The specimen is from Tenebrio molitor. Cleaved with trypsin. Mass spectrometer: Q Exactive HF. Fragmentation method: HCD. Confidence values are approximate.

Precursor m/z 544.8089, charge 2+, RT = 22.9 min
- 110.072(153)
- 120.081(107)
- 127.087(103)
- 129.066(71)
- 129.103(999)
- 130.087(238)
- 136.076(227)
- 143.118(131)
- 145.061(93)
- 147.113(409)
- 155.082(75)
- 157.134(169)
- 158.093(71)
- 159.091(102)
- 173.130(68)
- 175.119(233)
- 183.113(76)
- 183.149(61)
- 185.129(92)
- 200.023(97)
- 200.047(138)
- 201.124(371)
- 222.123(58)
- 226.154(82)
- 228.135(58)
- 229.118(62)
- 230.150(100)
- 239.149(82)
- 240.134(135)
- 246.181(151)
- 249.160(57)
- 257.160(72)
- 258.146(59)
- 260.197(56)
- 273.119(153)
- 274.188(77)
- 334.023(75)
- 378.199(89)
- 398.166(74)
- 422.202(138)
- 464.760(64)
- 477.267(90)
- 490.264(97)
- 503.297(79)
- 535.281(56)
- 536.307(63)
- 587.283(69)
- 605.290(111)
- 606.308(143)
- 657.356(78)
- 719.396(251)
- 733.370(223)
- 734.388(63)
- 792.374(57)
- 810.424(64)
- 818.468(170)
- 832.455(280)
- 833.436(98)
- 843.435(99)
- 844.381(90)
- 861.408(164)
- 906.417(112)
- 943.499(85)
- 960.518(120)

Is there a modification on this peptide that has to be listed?
None to report.

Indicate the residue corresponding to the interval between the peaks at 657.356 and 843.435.
That is a gap of 186.079, so it matches tryptophan (W) (residue mass 186.079).

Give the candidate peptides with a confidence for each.
KQVTEAWVK
Estimated confidence: 99%
Next best: none close

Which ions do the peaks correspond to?
| m/z | ion |
|---|---|
| 129.10 | y1-H2O |
| 147.11 | y1 |
| 832.46 | y7 |
| 130.09 | y1-NH3 |
| 246.18 | y2 |
| 240.13 | b2-NH3 |
| 960.52 | y8 |
| 159.09 | imm W |
| 843.44 | b7 |
| 239.15 | b2-H2O |
| 503.30 | y4 |
| 657.36 | b6 |
| 257.16 | b2 |